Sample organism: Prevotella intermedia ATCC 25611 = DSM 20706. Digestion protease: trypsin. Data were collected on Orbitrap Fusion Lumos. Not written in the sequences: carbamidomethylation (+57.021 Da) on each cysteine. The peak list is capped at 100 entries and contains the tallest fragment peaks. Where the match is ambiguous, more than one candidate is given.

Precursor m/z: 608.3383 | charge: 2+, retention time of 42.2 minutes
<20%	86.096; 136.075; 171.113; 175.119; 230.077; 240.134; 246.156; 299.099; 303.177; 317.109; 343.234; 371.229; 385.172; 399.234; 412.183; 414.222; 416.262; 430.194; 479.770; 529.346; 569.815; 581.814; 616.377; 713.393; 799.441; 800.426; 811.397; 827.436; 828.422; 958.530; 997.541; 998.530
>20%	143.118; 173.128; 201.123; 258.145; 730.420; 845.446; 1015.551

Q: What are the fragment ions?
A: [(86.096, "immonium L/I"), (143.118, "internal-LG-CO"), (171.113, "internal-LG"), (173.128, "a2"), (175.119, "y1"), (201.123, "b2"), (230.077, "internal-DN"), (240.134, "b3-H2O"), (246.156, "y2"), (258.145, "b3"), (299.099, "internal-DNS-H2O"), (303.177, "y3"), (317.109, "internal-DNS"), (343.234, "a4"), (371.229, "b4"), (399.234, "y4-NH3"), (414.222, "y8-H2O^2+"), (416.262, "y4"), (430.194, "internal-IDNS"), (479.770, "y9^2+"), (529.346, "y5"), (616.377, "y6"), (713.393, "y7-NH3"), (730.420, "y7"), (827.436, "y8-H2O"), (828.422, "y8-NH3"), (845.446, "y8"), (958.530, "y9"), (997.541, "y10-H2O"), (998.530, "y10-NH3"), (1015.551, "y10")]

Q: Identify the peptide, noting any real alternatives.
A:
#1 SLGIDNSLLGAR, 0.99

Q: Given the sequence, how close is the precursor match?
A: theoretical_mz=608.3382; error=+0.1 ppm.